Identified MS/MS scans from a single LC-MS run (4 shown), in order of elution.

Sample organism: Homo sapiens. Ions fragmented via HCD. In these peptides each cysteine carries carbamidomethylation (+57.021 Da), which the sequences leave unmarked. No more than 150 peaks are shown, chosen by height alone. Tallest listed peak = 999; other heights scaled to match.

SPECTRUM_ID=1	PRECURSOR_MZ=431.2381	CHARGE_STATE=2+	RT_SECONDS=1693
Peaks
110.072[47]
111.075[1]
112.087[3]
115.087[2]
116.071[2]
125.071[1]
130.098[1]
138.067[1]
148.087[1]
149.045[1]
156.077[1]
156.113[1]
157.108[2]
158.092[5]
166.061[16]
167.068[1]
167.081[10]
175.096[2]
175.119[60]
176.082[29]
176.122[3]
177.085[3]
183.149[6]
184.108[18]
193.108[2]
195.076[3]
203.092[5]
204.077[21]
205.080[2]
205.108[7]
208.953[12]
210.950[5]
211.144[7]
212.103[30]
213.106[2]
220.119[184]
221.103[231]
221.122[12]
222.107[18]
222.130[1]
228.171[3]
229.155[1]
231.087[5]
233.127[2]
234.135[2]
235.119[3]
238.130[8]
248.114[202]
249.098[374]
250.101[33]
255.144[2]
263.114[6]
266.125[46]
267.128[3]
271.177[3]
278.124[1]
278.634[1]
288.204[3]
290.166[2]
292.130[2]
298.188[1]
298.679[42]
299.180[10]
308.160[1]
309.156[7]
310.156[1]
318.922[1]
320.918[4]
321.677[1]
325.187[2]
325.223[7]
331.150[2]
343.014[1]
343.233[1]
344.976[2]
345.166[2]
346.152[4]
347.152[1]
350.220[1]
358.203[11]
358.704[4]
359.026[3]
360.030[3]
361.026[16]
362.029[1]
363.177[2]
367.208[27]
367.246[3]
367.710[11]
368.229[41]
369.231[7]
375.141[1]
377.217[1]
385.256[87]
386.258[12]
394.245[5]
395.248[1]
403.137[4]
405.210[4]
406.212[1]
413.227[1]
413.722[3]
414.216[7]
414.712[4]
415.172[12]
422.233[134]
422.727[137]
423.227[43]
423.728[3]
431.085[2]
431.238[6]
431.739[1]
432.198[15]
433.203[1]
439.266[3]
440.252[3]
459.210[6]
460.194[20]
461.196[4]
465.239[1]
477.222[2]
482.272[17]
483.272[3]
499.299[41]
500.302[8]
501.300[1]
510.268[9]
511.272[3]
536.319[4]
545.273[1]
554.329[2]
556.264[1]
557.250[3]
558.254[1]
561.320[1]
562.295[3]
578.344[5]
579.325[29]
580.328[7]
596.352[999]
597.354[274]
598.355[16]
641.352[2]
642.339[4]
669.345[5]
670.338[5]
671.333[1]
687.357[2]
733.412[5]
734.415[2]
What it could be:
- QHPNPLR | 0.99
Elemental formula: C37H60N14O10
Bond coverage: 6 of 6
Peaks accounted for:
596.352,y5
249.098,b2-NH3
597.354,y5 13C
248.114,b2-H2O
422.727,prec-NH3^2
422.233,prec-H2O^2
385.256,y3
175.119,y1
110.072,imm. H
266.125,b2
423.227,prec-NH3^2 13C
298.679,y5^2
368.229,y3-NH3
499.299,y4
250.101,b2-NH3 13C
212.103,int. PN
579.325,y5-NH3
367.208,y6^2
460.194,b4-NH3
184.108,int. PN-CO
482.272,y4-NH3
598.355,y5 13C2
386.258,y3 13C
367.710,y6^2 13C
299.180,y5^2 13C
500.302,y4 13C
238.130,a2
580.328,y5-NH3 13C
309.156,int. PNP
369.231,y3-NH3 13C
211.144,int. PL
431.238,prec^2
183.149,int. PL-CO
459.210,b4-H2O
158.092,y1-NH3
733.412,y6
669.345,b6-H2O
346.152,b3-NH3
461.196,b4-NH3 13C
267.128,b2 13C
288.204,y2
235.119,int. HP
271.177,y2-NH3
557.250,b5-NH3
367.246,y3-H2O
423.728,prec-NH3^2 13C2
483.272,y4-NH3 13C
112.087,imm. R-NH3
176.122,y1 13C
734.415,y6 13C
363.177,b3
290.166,y5-NH3^2
345.166,b3-H2O
477.222,b4
213.106,int. PN 13C
325.187,int. NPL
157.108,y1-H2O
687.357,b6
431.739,prec^2 13C
111.075,imm. H 13C
278.634,b5-H2O^2
558.254,b5-NH3 13C
501.300,y4 13C2
347.152,b3-NH3 13C
310.156,int. PNP 13C
556.264,b5-H2O

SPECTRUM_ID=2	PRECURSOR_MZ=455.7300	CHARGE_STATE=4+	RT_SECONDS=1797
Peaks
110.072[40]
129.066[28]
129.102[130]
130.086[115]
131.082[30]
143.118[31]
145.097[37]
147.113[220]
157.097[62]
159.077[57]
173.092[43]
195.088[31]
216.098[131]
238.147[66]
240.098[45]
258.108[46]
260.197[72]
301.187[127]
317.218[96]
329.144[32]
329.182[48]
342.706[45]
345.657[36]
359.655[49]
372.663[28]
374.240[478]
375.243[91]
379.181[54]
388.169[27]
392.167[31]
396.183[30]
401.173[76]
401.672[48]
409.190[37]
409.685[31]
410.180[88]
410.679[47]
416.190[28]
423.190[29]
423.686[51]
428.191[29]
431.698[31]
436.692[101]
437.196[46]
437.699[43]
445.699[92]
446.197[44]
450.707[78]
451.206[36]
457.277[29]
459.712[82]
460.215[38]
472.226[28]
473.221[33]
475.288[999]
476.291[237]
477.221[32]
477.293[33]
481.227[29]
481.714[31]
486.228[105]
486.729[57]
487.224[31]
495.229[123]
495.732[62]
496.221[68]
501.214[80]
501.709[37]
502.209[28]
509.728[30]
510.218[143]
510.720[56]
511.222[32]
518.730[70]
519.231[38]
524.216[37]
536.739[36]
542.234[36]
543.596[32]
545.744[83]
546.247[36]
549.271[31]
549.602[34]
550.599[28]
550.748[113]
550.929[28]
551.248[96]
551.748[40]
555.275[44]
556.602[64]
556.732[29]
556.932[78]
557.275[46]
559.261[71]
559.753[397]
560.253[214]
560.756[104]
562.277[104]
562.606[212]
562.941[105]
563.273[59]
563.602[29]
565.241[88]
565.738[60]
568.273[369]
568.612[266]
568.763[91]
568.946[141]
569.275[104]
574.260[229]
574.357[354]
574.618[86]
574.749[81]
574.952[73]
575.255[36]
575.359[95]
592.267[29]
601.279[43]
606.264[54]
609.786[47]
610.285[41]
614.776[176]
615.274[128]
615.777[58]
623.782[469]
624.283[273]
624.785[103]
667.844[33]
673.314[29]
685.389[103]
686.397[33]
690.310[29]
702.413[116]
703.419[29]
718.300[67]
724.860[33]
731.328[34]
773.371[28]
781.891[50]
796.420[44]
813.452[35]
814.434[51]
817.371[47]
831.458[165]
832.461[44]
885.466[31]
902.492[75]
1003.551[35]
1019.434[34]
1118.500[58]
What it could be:
- VGTNNHGHTAEQVTGGIK | 0.99
Elemental formula: C75H122N26O27
Bond coverage: 14 of 17
Peaks accounted for:
475.288,y5
374.240,y4
623.782,b12^2
559.753,b11^2
574.357,y6
624.283,b12^2 13C
476.291,y5 13C
147.113,y1
560.253,b11^2 13C
614.776,b12-H2O^2
831.458,y8
216.098,int. TN
129.102,a2
615.274,b12-H2O^2 13C
495.229,b10^2
702.413,y7
130.086,y1-NH3
550.748,b11-H2O^2
486.228,b5
560.756,b11^2 13C2
685.389,y7-NH3
624.785,b12^2 13C2
317.218,y3
551.248,b11-H2O^2 13C
375.243,y4 13C
459.712,b9^2
450.707,b9-H2O^2
902.492,y9
260.197,y2
238.147,y5^2
495.732,b10^2 13C
157.097,b2
615.777,b12-H2O^2 13C2
1118.500,b11
159.077,int. GT
606.264,b6-NH3
814.434,y8-NH3
781.891,y15^2
329.182,int. QVT
817.371,b8
258.108,int. EQ
342.706,y7-H2O^2
240.098,int. EQ-H2O
555.275,y16^3
832.461,y8 13C
173.092,int. TA
551.748,b11-H2O^2 13C2
110.072,imm. H
460.215,b9^2 13C
409.190,b8^2
145.097,int. TA-CO
451.206,b9-H2O^2 13C
1003.551,y10
813.452,y8-H2O
724.860,y14^2
686.397,y7-NH3 13C
667.844,y13^2
477.293,y5 13C2
329.144,int. AEQ
885.466,y9-NH3
195.088,int. HG
131.082,int. GT-CO
673.314,b13^2
703.419,y7 13C
773.371,y15-NH3^2
416.190,b12^3

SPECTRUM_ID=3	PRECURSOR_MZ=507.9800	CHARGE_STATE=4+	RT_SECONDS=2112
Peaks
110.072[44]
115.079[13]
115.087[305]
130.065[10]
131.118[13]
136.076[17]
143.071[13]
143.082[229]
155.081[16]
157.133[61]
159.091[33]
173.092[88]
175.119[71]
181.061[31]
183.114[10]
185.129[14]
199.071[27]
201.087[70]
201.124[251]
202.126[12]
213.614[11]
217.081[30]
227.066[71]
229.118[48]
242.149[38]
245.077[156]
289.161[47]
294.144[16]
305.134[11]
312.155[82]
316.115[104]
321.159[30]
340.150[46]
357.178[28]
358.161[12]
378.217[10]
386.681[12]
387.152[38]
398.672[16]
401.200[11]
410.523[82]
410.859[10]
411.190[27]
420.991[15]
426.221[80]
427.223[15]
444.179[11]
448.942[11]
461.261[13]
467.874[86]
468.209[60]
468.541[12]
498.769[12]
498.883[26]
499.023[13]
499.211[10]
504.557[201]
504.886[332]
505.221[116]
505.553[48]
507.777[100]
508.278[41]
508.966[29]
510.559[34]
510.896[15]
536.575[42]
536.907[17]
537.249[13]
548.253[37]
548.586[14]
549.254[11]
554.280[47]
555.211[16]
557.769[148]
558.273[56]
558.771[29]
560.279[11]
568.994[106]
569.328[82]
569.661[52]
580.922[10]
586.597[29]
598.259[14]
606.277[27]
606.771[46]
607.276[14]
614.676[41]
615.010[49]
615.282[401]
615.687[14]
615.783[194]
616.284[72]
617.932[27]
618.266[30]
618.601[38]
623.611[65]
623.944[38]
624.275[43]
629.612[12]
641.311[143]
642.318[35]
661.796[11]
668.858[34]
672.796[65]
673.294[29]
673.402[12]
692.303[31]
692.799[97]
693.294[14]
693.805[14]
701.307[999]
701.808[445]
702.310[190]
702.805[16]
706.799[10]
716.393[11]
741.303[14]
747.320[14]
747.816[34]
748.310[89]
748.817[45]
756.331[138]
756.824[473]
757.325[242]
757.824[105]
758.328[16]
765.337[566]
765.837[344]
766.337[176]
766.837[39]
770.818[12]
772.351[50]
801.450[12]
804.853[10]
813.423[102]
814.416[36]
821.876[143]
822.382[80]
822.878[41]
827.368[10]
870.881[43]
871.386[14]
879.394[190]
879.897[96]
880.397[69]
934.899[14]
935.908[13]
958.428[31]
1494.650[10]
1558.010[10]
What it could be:
- AAEDIQGDDRWMSQHNR | 0.99
Elemental formula: C82H125N29O30S
Bond coverage: 15 of 16
Peaks accounted for:
701.307,y11^2
765.337,y12^2
756.824,y12-NH3^2
701.808,y11^2 13C
615.282,y9^2
765.837,y12^2 13C
115.087,a2
201.124,int. DI-CO
757.325,y12-NH3^2 13C
143.082,b2
615.783,y9^2 13C
702.310,y11^2 13C2
879.394,y14^2
766.337,y12^2 13C2
245.077,int. ED
557.769,y8^2
641.311,y5
821.876,y13^2
756.331,y12-H2O^2
757.824,y12-NH3^2 13C2
316.115,int. AED
692.799,y11-NH3^2
879.897,y14^2 13C
173.092,int. AE-CO
467.874,y11^3
410.523,y9^3
312.155,y5-H2O^2
426.221,y3
822.382,y13^2 13C
616.284,y9^2 13C2
175.119,y1
227.066,int. ED-H2O
201.087,int. AE
880.397,y14^2 13C2
672.796,y10^2
468.209,y11^3 13C
558.273,y8^2 13C
772.351,y6
229.118,int. DI
554.280,y4
289.161,y2
606.771,y9-NH3^2
340.150,int. EDI-H2O
110.072,imm. H
870.881,b15^2
822.878,y13^2 13C2
766.837,y12^2 13C3
242.149,int. IQ
387.152,b4
548.253,y13^3
642.318,y5 13C
510.559,y12^3
159.091,imm. W
692.303,y11-H2O^2
958.428,y7
217.081,int. ED-CO
321.159,y5^2
586.597,y14^3
673.294,y10^2 13C
558.771,y8^2 13C2
357.178,int. DIQ
606.277,y9-H2O^2
758.328,y12-NH3^2 13C3
702.805,y11^2 13C3
427.223,y3 13C
510.896,y12^3 13C
871.386,b15^2 13C
607.276,y9-NH3^2 13C
548.586,y13^3 13C
537.249,y4-NH3
202.126,int. DI-CO 13C
468.541,y11^3 13C2
358.161,int. EDI
386.681,y6^2
629.612,y15^3
213.614,y3^2
410.859,y9^3 13C
580.922,b15^3

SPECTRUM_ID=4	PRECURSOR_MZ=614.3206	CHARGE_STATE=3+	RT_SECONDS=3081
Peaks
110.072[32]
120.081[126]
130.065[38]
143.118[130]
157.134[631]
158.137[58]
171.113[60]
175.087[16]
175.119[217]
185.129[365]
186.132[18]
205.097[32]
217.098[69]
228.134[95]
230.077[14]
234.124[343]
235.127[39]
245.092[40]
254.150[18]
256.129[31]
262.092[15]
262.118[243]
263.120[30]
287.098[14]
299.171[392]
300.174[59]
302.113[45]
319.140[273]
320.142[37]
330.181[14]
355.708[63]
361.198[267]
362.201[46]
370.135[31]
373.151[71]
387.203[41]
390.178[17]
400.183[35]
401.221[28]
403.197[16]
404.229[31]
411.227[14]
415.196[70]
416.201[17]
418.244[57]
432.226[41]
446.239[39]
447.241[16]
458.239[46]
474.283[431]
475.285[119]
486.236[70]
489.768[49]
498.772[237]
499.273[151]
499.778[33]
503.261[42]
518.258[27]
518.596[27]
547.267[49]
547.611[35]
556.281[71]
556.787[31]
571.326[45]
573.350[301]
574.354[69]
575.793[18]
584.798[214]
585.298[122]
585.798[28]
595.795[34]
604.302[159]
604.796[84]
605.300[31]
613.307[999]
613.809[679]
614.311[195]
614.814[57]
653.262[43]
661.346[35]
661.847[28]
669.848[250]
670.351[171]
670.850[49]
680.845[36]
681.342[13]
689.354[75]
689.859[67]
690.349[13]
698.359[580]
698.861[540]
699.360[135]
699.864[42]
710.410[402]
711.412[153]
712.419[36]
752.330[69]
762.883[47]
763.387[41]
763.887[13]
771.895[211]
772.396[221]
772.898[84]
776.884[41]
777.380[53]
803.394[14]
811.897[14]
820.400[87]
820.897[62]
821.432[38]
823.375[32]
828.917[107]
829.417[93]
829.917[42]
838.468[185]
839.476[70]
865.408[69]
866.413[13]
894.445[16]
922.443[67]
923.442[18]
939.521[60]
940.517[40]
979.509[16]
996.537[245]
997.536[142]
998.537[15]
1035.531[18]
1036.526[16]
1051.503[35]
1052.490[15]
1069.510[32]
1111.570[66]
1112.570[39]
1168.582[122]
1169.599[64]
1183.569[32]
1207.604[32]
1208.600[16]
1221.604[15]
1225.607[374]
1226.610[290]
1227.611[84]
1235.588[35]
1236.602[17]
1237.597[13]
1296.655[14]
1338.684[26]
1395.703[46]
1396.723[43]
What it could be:
- ALNFGIGGDGTQHVLWR | 0.99
Elemental formula: C83H125N25O23
Bond coverage: 15 of 16
Peaks accounted for:
157.134,a2
698.359,y13^2
698.861,y13^2 13C
474.283,y3
710.410,y5
299.171,b3
1225.607,y11
185.129,b2
234.124,int. NF-CO
573.350,y4
1226.610,y11 13C
319.140,int. NFG
361.198,y2
669.848,y12^2
996.537,y8
262.118,int. NF
498.772,y8^2
772.396,y14^2 13C
175.119,y1
584.798,y10^2
771.895,y14^2
838.468,y6
670.351,y12^2 13C
604.302,y11-H2O^2
711.412,y5 13C
499.273,y8^2 13C
997.536,y8 13C
699.360,y13^2 13C2
143.118,int. GI-CO
120.081,imm. F
1168.582,y10
585.298,y10^2 13C
475.285,y3 13C
828.917,y15^2
228.134,int. LN
829.417,y15^2 13C
820.400,y15-NH3^2
772.898,y14^2 13C2
604.796,y11-NH3^2
1227.611,y11 13C2
689.354,y13-H2O^2
556.281,y9^2
839.476,y6 13C
486.236,b5-NH3
574.354,y4 13C
689.859,y13-H2O^2 13C
1111.570,y9
355.708,y5^2
820.897,y15-NH3^2 13C
939.521,y7
171.113,int. GI
300.174,b3 13C
158.137,a2 13C
418.244,a4
670.850,y12^2 13C2
489.768,y8-H2O^2
762.883,y14-H2O^2
362.201,y2 13C
1395.703,y13
699.864,y13^2 13C3
503.261,b5
829.917,y15^2 13C2
763.387,y14-H2O^2 13C
432.226,int. LNFG
940.517,y7 13C
235.127,int. NF-CO 13C
1112.570,y9 13C
446.239,b4
320.142,int. NFG 13C
712.419,y5 13C2
499.778,y8^2 13C2
205.097,int. FG
1207.604,y11-H2O
110.072,imm. H
556.787,y9^2 13C
605.300,y11-NH3^2 13C
263.120,int. NF 13C
585.798,y10^2 13C2
1338.684,y12
575.793,y10-H2O^2
186.132,b2 13C
1208.600,y11-H2O 13C
979.509,y8-NH3
447.241,b4 13C
998.537,y8 13C2
287.098,int. GGDG
230.077,int. GGD
411.227,y6-NH3^2
763.887,y14-H2O^2 13C2